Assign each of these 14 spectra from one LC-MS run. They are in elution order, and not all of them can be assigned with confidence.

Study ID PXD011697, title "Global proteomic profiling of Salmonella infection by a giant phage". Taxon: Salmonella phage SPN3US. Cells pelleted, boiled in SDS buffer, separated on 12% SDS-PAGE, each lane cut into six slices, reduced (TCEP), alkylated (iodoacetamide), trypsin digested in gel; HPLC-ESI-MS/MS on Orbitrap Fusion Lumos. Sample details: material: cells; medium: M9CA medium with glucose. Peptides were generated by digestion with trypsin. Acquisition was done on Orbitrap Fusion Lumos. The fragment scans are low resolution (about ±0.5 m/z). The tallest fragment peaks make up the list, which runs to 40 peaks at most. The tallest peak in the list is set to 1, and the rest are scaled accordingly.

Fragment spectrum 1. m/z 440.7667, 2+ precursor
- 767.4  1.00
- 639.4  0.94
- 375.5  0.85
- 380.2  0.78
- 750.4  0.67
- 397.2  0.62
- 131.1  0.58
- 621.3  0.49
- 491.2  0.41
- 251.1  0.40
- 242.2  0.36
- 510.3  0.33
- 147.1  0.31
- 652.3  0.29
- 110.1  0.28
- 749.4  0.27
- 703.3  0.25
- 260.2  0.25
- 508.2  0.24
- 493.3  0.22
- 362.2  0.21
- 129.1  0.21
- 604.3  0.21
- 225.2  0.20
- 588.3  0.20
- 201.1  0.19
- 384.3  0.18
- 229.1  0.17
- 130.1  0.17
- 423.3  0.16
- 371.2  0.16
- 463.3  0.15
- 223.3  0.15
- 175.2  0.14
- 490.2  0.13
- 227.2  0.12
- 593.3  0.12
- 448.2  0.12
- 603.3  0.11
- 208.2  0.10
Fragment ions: [(147.1, "y1 +K"), (260.2, "y2 +I"), (397.2, "y3 +H"), (510.3, "y4 +I"), (639.4, "y5 +E"), (767.4, "y6 +Q"), (384.3, "y6 2+"), (371.2, "b3 +IQE"), (621.3, "b5 +IH"), (129.1, "y1-H2O"), (380.2, "y3-NH3"), (493.3, "y4-NH3"), (749.4, "y6-H2O"), (225.2, "b2-NH3"), (603.3, "b5-H2O"), (604.3, "b5-NH3"), (593.3, "a5"), (242.2, "b2 or y2-H2O"), (110.1, "immonium H")]
Proposed peptide: IQEIHIK
ID confidence: high
Monoisotopic mass: 879.5178 Da
Backbone bonds with an ion: 6 of 6
Order taken from the database: none

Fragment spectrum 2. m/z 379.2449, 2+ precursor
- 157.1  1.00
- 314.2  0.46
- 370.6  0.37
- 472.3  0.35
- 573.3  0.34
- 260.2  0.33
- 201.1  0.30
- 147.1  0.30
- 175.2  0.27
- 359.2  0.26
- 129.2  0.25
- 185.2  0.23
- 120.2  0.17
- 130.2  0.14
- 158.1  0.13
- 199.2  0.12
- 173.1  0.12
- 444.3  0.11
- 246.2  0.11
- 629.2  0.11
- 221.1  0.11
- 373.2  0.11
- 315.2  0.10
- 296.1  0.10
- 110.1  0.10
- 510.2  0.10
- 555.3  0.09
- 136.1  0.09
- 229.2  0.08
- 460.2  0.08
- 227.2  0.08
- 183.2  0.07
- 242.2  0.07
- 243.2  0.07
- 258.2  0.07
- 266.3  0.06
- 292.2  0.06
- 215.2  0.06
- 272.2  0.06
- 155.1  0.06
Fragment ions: [(147.1, "y1 +K"), (260.2, "y2 +L"), (373.2, "y3 +L"), (444.3, "y4 +A"), (573.3, "y5 +E"), (185.2, "b2 +AI"), (314.2, "b3 +E"), (129.2, "y1-H2O"), (242.2, "y2-H2O"), (296.1, "b3-H2O"), (157.1, "a2"), (370.6, "p-H2O 2+")]
Proposed peptide: AIEALLK
ID confidence: fairly high
Monoisotopic mass: 756.4745 Da
Backbone bonds with an ion: 5 of 6
Order taken from the database: A1-I2

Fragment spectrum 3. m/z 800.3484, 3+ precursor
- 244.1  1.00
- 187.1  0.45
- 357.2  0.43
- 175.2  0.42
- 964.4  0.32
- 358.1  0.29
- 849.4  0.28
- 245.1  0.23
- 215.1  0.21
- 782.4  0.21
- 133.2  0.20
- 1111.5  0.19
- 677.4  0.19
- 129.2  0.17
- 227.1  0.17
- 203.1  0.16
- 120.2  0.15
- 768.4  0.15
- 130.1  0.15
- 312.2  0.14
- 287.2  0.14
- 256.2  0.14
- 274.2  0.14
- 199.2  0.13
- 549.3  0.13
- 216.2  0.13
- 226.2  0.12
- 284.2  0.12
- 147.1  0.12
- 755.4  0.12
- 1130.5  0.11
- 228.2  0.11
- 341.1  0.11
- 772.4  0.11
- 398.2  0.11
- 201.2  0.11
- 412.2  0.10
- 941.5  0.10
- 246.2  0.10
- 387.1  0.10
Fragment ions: -
Proposed peptide: no peptide assigned

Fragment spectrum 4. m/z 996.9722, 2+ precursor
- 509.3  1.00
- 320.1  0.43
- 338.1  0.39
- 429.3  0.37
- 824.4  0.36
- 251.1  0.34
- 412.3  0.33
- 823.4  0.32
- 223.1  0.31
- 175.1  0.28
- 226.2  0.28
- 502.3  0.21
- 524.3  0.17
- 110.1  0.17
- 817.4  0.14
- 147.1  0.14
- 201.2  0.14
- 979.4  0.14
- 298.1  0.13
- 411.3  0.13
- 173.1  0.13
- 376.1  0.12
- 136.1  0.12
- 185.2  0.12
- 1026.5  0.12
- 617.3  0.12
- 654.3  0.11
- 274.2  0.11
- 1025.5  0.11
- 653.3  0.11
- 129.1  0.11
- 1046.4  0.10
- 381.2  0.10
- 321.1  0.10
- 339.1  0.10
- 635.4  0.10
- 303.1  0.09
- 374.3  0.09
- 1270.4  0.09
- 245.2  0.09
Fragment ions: -
Proposed peptide: no confident match

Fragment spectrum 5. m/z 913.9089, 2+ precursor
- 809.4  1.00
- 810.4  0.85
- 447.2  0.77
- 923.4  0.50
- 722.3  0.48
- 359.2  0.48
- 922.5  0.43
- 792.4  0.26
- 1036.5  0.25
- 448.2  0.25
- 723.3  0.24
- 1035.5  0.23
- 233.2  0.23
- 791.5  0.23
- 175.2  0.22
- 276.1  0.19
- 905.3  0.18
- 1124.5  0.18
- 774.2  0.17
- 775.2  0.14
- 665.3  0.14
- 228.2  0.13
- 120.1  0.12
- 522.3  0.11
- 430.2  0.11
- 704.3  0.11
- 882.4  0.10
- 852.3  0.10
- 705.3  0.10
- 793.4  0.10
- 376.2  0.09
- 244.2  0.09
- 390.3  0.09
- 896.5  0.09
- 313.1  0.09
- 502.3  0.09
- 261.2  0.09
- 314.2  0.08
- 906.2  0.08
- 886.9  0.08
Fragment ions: -
Proposed peptide: not identified

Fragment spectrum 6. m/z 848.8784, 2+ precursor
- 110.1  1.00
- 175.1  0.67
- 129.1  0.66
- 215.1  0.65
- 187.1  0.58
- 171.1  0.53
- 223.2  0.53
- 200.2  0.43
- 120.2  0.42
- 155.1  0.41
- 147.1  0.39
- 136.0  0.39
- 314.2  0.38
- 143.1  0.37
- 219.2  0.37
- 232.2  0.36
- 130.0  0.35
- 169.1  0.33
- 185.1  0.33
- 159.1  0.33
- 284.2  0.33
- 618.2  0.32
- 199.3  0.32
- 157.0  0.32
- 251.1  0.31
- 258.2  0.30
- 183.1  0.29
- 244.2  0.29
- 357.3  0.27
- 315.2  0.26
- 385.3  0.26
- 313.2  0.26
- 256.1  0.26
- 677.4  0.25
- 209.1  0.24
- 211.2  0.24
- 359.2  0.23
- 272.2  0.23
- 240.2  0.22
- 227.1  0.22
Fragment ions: -
Proposed peptide: unknown

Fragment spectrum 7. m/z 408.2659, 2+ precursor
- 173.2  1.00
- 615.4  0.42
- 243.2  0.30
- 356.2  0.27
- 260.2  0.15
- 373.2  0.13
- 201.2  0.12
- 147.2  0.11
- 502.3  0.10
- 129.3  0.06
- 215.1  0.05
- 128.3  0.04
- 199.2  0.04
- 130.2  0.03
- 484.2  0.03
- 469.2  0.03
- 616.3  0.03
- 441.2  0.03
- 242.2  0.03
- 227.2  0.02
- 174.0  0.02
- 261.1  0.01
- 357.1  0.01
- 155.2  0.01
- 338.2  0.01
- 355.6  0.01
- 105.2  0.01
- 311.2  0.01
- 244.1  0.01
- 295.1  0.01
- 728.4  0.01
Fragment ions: [(147.2, "y1 +K"), (260.2, "y2 +L"), (373.2, "y3 +L"), (502.3, "y4 +E"), (615.4, "y5 +L"), (201.2, "b2 +SI"), (242.2, "y2-H2O"), (356.2, "y3-NH3"), (484.2, "y4-H2O"), (173.2, "a2"), (357.1, "y3-NH3 iso1"), (616.3, "y5 iso1")]
Proposed peptide: SILELLK
ID confidence: high
Monoisotopic mass: 814.5164 Da
Backbone bonds with an ion: 5 of 6
Order taken from the database: S1-I2

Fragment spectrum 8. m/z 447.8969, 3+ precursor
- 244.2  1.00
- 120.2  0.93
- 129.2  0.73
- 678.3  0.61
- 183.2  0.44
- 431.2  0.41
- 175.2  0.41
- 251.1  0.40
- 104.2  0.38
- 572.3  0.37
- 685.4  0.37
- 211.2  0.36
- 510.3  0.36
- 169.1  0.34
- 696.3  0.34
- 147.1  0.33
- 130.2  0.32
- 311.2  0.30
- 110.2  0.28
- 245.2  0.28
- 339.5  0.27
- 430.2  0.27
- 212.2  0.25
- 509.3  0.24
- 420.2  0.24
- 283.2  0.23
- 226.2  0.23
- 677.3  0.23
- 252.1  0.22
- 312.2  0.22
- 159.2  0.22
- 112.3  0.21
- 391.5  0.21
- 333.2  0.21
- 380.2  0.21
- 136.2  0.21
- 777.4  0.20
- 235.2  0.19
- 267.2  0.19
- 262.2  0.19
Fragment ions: -
Proposed peptide: no reliable match

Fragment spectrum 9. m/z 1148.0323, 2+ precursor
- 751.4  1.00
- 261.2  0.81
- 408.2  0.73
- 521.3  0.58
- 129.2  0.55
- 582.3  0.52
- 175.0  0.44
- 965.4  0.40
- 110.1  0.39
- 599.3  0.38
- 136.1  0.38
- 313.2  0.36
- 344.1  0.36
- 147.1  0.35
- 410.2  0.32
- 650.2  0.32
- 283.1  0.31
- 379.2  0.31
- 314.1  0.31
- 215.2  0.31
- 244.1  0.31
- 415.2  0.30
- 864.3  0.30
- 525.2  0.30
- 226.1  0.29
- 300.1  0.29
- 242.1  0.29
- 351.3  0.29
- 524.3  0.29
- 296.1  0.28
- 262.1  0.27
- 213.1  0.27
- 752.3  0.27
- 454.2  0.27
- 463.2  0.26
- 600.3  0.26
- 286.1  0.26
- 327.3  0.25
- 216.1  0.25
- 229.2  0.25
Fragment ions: -
Proposed peptide: not identified

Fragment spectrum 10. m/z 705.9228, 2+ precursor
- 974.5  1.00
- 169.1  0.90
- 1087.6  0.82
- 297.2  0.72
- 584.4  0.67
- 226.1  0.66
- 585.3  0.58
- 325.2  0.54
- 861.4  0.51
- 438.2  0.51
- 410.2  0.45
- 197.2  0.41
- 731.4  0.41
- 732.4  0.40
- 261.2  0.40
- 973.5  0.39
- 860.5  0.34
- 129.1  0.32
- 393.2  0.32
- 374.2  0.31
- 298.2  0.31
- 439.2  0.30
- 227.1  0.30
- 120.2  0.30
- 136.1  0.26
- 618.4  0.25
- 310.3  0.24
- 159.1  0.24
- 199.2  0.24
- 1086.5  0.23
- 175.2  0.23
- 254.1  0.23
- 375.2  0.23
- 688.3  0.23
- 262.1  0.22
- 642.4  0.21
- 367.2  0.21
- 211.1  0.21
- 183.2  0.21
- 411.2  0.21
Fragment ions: -
Proposed peptide: none found

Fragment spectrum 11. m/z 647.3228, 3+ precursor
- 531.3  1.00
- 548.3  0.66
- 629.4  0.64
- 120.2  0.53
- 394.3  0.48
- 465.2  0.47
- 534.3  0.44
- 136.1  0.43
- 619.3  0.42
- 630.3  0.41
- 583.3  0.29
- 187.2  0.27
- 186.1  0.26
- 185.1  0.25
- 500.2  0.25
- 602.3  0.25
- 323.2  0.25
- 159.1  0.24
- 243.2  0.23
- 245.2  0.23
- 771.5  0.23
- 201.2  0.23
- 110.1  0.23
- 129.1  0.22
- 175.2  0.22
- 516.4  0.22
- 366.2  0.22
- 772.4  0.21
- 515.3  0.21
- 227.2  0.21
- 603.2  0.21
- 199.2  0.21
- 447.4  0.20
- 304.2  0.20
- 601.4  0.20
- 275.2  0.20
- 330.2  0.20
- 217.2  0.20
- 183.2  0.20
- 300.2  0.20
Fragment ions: -
Proposed peptide: no peptide assigned

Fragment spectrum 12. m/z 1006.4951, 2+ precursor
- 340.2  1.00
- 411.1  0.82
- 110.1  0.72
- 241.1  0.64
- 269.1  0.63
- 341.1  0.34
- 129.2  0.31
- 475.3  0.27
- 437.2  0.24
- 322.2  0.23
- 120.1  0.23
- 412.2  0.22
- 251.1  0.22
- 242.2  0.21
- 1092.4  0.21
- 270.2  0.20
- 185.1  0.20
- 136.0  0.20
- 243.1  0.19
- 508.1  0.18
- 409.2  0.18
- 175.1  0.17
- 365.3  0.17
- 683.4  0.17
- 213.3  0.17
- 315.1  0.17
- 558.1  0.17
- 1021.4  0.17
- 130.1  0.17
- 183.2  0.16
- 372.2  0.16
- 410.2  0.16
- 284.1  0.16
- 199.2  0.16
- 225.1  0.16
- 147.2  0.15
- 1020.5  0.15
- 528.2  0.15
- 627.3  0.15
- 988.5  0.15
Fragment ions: -
Proposed peptide: none found

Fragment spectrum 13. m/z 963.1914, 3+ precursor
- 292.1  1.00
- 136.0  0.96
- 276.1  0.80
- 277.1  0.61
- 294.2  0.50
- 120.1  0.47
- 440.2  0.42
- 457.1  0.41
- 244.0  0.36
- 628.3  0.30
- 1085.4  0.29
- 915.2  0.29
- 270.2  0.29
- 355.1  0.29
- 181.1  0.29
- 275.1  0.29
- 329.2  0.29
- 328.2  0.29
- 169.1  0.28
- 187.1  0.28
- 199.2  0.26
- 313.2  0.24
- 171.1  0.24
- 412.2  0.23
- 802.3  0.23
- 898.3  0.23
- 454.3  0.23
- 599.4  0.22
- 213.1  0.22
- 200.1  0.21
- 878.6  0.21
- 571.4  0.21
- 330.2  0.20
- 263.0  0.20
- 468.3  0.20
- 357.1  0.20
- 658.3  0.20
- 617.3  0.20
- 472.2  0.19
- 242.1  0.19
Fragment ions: -
Proposed peptide: no peptide assigned

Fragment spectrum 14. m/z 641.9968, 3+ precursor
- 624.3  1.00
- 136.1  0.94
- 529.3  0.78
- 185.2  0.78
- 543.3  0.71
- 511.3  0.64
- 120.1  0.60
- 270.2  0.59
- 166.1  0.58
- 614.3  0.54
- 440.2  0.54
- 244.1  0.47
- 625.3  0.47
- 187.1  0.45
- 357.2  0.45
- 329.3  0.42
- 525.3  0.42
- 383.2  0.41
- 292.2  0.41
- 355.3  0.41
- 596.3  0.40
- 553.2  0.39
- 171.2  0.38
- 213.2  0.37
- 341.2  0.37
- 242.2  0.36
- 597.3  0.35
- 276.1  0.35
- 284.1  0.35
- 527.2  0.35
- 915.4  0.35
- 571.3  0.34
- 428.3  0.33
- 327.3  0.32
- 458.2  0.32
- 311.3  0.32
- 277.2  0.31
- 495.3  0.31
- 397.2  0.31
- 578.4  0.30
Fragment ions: -
Proposed peptide: unassigned